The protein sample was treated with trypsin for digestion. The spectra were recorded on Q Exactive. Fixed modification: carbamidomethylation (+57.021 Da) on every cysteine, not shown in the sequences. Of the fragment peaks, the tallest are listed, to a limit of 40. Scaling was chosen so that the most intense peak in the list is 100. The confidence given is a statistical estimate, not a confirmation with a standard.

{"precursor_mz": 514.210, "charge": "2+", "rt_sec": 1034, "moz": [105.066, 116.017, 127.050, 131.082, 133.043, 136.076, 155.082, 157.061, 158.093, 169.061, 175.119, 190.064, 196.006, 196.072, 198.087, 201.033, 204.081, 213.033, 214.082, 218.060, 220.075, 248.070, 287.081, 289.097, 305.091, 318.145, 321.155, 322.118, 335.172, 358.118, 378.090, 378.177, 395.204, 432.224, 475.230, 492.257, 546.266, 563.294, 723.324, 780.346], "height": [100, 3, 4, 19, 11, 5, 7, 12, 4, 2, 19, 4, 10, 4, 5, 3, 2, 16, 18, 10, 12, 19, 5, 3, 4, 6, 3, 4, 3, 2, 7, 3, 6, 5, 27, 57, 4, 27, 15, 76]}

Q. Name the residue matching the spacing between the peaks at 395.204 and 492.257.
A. The interval measures 97.053 and matches proline (P), residue mass 97.053.

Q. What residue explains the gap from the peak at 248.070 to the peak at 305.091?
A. The step is 57.021; glycine (G) has residue mass 57.021 and matches it.

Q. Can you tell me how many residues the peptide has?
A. Number of residues: 9.

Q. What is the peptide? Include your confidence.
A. SCGCAPGYR 0.99

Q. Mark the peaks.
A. 133.043 -> imm C(cam) | 136.076 -> imm Y | 155.082 -> int. PG | 158.093 -> y1-NH3 | 175.119 -> y1 | 190.064 -> int. CG-CO | 218.060 -> int. CG | 220.075 -> a2 | 248.070 -> b2 | 287.081 -> b3-H2O | 289.097 -> int. GCA | 305.091 -> b3 | 318.145 -> int. PGY | 321.155 -> y2-NH3 | 378.090 -> int. CGC | 378.177 -> y3-NH3 | 395.204 -> y3 | 475.230 -> y4-NH3 | 492.257 -> y4 | 546.266 -> y5-NH3 | 563.294 -> y5 | 723.324 -> y6 | 780.346 -> y7

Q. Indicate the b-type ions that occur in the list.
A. b2 and b3.

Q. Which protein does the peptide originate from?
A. Vitamin K-dependent protein C (PROC, A0A5F5PZL5), residues 384 to 392.